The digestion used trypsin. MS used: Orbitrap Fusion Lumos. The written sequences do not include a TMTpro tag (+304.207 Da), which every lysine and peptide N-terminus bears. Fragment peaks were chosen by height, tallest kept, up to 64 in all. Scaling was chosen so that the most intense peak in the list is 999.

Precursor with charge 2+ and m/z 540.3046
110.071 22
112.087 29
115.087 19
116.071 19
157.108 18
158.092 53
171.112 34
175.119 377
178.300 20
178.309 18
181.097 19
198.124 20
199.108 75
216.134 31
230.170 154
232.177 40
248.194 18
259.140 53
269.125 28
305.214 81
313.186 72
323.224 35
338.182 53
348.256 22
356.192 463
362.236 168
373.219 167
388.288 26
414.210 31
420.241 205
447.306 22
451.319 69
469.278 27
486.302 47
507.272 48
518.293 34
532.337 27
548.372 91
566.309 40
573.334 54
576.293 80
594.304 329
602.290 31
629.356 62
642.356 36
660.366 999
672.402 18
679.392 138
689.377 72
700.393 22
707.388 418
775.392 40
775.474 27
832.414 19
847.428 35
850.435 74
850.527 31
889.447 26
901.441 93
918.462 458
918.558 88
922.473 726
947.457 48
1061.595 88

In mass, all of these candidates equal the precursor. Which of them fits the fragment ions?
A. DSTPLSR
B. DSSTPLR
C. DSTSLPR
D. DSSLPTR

D, i.e. DSSLPTR.

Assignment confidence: 99%
Assignments: 112.087: imm R-NH3 | 157.108: y1-H2O | 158.092: y1-NH3 | 171.112: internal-PT-CO | 175.119: y1 | 181.097: internal-PT-H2O | 199.108: internal-PT | 259.140: y2-NH3 | 305.214: cleaved tag | 356.192: y3-NH3 | 373.219: y3 | 420.241: b1 | 469.278: y4-NH3 | 486.302: y4 | 507.272: b2 | 566.309: a3 | 573.334: y5 | 576.293: b3-H2O | 594.304: b3 | 642.356: y6-H2O | 660.366: y6 | 679.392: a4 | 689.377: b4-H2O | 707.388: b4